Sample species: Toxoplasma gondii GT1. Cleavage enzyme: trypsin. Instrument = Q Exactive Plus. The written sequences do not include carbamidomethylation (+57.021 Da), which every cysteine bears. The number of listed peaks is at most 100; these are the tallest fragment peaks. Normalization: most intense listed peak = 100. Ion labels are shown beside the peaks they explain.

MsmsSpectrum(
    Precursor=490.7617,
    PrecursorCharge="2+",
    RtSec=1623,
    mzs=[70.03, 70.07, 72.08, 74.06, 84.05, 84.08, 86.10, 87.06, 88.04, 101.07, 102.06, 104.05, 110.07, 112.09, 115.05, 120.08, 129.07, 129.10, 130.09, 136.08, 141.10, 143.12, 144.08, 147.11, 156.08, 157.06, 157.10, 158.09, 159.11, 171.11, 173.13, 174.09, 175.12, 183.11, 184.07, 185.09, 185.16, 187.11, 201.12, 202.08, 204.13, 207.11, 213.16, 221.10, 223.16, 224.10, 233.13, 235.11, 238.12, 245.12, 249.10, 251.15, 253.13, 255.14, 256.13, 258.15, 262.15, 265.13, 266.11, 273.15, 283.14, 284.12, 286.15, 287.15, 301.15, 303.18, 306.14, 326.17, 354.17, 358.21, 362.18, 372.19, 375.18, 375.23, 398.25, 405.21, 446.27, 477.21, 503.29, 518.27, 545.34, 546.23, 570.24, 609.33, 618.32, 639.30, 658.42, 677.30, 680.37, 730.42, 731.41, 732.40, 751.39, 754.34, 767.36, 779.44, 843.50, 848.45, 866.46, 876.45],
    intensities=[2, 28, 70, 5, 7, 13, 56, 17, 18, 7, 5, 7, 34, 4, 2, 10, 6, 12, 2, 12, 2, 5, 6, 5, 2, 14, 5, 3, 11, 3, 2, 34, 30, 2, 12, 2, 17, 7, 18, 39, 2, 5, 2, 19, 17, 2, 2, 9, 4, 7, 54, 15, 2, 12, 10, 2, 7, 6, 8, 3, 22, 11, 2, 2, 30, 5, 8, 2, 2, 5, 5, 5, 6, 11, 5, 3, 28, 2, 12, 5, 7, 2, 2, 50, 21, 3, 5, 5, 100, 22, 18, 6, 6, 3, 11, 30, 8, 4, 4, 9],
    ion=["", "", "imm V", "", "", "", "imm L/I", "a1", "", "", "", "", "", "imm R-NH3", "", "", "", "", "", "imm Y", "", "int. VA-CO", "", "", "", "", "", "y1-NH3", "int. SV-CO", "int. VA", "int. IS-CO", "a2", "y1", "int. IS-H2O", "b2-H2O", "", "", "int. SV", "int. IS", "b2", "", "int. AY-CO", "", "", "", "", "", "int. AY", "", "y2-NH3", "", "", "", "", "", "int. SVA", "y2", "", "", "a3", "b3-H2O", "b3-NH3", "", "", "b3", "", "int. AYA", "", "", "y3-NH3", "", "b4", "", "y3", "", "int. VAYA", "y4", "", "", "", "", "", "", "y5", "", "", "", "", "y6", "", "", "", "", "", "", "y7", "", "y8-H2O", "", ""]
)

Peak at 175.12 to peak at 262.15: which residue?
The interval measures 87.03 and matches serine (S), residue mass 87.03.

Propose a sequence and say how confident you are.
#1 NSVAYAISR (very high)

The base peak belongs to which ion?
The peak at m/z 680.37 is the ion y6, which here means the last 6 residues (AYAISR), charge 1+.

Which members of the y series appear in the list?
y1, y2, y3, y4, y5, y6 and y7.

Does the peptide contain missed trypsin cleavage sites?
Missed sites: 0.